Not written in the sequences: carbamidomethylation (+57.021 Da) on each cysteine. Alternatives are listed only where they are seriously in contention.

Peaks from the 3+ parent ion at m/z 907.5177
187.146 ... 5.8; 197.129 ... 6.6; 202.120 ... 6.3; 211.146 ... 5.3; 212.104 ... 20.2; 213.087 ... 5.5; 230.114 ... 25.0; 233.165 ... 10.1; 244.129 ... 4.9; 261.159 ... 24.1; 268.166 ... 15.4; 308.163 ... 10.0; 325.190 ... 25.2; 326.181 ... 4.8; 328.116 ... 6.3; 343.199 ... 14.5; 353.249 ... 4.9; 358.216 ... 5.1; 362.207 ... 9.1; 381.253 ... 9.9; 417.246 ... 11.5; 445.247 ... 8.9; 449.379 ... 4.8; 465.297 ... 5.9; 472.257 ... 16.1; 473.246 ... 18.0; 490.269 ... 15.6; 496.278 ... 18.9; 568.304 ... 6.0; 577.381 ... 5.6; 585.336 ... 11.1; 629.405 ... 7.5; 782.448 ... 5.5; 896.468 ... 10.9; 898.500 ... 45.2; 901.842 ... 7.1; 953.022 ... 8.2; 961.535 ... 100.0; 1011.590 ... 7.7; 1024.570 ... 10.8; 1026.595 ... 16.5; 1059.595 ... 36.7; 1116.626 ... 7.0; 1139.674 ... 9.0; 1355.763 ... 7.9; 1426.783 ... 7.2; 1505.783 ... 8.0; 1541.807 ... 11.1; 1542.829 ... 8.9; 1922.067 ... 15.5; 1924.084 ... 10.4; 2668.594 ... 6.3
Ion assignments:
* 961.535 = y19(2+)
* 898.500 = y9
* 1059.595 = y21(2+)
* 325.190 = b3-18
* 230.114 = b2
* 261.159 = y2
* 212.104 = b2-18
* 496.278 = int(PGLID)
* 473.246 = b4-17
* 1026.595 = y10
* 472.257 = b4-18
* 490.269 = b4
* 1922.067 = y19
* 268.166 = int(PGL)
* 343.199 = b3
* 417.246 = y4
* 1541.807 = y15
* 585.336 = b5-18
* 381.253 = int(PGLI)
* 362.207 = int(TIF)
* 1139.674 = y11
* 953.022 = y19-17(2+)
* 1355.763 = y13
* 629.405 = y6
* 1426.783 = y14
* 901.842 = precursor-17(3+)
* 197.129 = int(PV)
* 202.120 = a2
* 213.087 = b2-17
* 782.448 = b7-17
* 211.146 = int(LP)
* 358.216 = int(FLP)
* 244.129 = y2-17
Leading candidate: QTIFLPVPGLIDASELKPGDLVGVNK
Conf.: 99%
Not ruled out: none close
Modifications: none
Calculated monoisotopic mass: 2719.5160 Da
Mass error: +5.6 ppm
Bonds covered: 14 of 25
Measured neutral mass: 2719.531 Da
Residues whose order the peaks leave open: Q1-T2, P6-V7, P8-I11, S14-E15, P18-D20, L21-V22, G23-V24, N25-K26

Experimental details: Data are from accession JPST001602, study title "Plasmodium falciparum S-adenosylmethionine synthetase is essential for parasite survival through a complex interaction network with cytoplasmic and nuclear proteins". Recorded for this sample: organism: Plasmodium falciparum; strain: NF54; extract: streptavidin pull-down of biotinylated proteins; method: nanoLC-MS/MS Orbitrap Exploris 480 DDA positive mode. Protease for the digest: trypsin. MS2 fragmentation method: HCD.